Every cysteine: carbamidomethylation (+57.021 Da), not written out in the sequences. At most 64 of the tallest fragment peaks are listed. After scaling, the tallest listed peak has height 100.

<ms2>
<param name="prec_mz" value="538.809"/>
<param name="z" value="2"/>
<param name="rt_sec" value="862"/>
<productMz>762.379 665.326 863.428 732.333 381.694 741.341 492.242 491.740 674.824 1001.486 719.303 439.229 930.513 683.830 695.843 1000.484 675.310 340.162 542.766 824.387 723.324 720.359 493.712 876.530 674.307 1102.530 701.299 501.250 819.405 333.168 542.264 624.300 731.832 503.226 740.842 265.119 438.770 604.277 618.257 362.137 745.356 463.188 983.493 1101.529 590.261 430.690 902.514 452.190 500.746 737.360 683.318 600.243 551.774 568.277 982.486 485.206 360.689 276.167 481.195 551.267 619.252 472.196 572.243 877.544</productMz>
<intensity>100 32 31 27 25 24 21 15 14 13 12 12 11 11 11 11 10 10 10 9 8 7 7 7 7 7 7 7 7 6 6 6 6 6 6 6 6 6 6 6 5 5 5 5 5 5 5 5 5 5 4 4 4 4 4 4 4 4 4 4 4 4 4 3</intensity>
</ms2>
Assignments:
  876.530 y(7)
  438.770 y(7)^2
  720.359 b(6)
  360.689 b(6)^2
  930.513 b(8)
  902.514 a(8)
ID: AELSRYPIK
Confidence: fairly confident, 85%
Modified residues: none
Chemical formula: C49H81N13O14
Calculated monoisotopic mass: 1075.6026 Da
Bond coverage: 3 of 8
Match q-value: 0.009
Looks chimeric with: MDTYTHTPPEYTR, charge 3, m/z 537.91; its peaks: y(2) 276.167, y(3) 439.229, y(4) 568.277, y(5) 665.326, y(6) 762.379, y(7) 863.428, y(8) 1000.484, y(9) 1101.529

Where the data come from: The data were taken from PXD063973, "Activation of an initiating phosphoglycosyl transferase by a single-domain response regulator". Sampled organism(s): Myxococcus xanthus DK 1622. Experimental condition: strain: DK1622 background; material: cells. The proteins underwent trypsin digestion. Which instrument and fragmentation? Orbitrap Exploris 480 and HCD.